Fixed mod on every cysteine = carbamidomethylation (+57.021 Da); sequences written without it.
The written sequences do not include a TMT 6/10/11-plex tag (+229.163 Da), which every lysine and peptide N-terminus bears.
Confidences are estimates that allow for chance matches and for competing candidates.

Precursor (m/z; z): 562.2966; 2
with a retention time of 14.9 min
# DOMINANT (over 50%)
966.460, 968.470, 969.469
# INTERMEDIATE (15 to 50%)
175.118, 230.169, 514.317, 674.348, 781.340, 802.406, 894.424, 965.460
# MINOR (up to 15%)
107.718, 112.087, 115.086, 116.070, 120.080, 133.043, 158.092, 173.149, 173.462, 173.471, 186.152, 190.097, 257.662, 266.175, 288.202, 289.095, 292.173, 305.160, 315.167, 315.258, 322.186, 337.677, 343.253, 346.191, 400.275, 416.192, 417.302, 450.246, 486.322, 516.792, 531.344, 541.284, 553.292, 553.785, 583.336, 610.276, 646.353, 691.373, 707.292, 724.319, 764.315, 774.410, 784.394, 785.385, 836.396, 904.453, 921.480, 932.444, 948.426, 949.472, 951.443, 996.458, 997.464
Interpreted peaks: 112.087 -> imm. R-NH3; 120.080 -> imm. F; 133.043 -> imm. C(cam); 158.092 -> y1-NH3; 175.118 -> y1; 230.169 -> whole tag; 305.160 -> y2-NH3; 315.258 -> a1; 322.186 -> y2; 343.253 -> b1; 400.275 -> b2; 450.246 -> y3; 486.322 -> a3; 514.317 -> b3; 553.292 -> parent-H2O++; 553.785 -> parent-NH3++; 610.276 -> y4; 646.353 -> a4; 674.348 -> b4; 707.292 -> y5-NH3; 724.319 -> y5; 764.315 -> y6-NH3; 774.410 -> a5; 781.340 -> y6; 784.394 -> b5-H2O; 785.385 -> b5-NH3; 802.406 -> b5; 921.480 -> a6; 932.444 -> b6-NH3; 949.472 -> b6
Peptide matches:
* LGNCQFR (99%)
Elemental formula: C45[13C]4H79N14[15N]O13S | Calculated monoisotopic mass: 1122.5807 Da | Mass error: -1.8 ppm | Matched intensity: 46% | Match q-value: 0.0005 | Source protein: Succinyl-CoA:3-ketoacid-coenzyme A transferase (CTHT_0017510, G0S2K1) | Organism: Chaetomium thermophilum | Precursor neutral mass: 1122.579 Da

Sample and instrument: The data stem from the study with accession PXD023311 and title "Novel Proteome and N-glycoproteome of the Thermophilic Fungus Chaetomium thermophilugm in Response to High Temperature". The sample is from Thermochaetoides thermophila. Sample conditions: strain: CGMCC 3.17990; material: mycelium; medium: CCM medium; time: 3 days growth; temperature: 30, 50 and 55 °C mixed in one TMT set; fraction: 5. Proteolysis: trypsin. MS/MS on Q Exactive Plus, fragmentation by HCD.